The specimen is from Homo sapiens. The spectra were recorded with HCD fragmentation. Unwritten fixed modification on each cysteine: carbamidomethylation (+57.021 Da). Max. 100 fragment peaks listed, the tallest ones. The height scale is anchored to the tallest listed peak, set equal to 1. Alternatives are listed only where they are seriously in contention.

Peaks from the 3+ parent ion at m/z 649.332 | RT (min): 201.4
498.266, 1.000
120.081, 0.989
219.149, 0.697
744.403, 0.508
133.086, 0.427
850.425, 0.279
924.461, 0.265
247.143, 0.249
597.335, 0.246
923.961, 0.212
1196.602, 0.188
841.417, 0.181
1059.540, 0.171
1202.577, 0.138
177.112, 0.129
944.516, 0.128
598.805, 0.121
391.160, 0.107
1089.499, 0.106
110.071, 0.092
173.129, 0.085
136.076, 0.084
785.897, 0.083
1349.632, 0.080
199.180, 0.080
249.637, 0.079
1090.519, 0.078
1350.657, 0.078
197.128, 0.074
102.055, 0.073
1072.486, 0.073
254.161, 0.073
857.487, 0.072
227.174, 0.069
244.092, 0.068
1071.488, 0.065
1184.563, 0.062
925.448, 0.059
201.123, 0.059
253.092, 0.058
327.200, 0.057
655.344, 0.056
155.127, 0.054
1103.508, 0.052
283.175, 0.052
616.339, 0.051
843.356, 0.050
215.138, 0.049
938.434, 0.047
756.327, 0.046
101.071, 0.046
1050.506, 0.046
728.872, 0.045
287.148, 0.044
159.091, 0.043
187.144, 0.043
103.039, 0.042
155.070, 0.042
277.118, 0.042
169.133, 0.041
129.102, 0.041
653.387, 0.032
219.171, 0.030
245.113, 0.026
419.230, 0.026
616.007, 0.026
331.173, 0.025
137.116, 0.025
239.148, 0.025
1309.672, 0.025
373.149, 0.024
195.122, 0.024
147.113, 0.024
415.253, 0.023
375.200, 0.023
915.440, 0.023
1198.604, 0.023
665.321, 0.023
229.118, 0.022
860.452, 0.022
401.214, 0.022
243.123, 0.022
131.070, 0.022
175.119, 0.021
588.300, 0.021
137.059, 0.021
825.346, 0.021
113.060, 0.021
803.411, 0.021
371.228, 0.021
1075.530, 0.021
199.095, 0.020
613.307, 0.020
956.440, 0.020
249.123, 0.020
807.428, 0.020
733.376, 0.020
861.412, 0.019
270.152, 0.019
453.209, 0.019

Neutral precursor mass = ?
From (m/z − 1.00728) × 3 we get 1944.974 Da.

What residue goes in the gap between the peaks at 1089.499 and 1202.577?
The interval measures 113.078 and matches leucine or isoleucine (L/I), residue mass 113.084.

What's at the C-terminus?
E, that is, glutamate.

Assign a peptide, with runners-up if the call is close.
VFENFLHN[Deamidated]SIFVPRPE
Assignment confidence: 0.99

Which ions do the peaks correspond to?
245.113 y(2), 401.214 y(3), 498.266 y(4), 249.637 y(4)(2+), 597.335 y(5), 744.403 y(6), 857.487 y(7), 944.516 y(8), 1059.540 y(9), 1196.602 y(10), 598.805 y(10)(2+), 1309.672 y(11), 655.344 y(11)(2+), 728.872 y(12)(2+), 785.897 y(13)(2+), 850.425 y(14)(2+), 923.961 y(15)(2+), 247.143 b(2), 1089.499 b(9), 1202.577 b(10), 841.417 y(14)-18(2+), 915.440 y(15)-17(2+), 1071.488 b(9)-18, 1184.563 b(10)-18, 219.149 a(2), 169.133 internal VP-28, 173.129 internal SI-28, 197.128 internal VP, 201.123 internal SI, 244.092 internal EN, 249.123 internal FE-28, 253.092 internal HN[Deamidated], 254.161 internal PR, 277.118 internal FE, 373.149 internal FEN-18, 375.200 internal NFL, 391.160 internal FEN, 453.209 internal LHN[Deamidated]S, 102.055 immonium E, 110.071 immonium H, 120.081 immonium F, 924.461 y(15)(2+)+i, 1072.486 b(9)-18+i

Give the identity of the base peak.
At m/z 498.266 the ion is y(4), which denotes the last 4 residues (PRPE), charge 1+.

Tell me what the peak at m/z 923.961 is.
Peak m/z 923.961 -> y(15)(2+): the last 15 residues (FENFLHNSIFVPRPE), charge 2+.

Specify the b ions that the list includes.
b2, b9 and b10.

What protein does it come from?
Insulin-like growth factor 1 receptor (IGF1R, P08069), residues 721 to 736.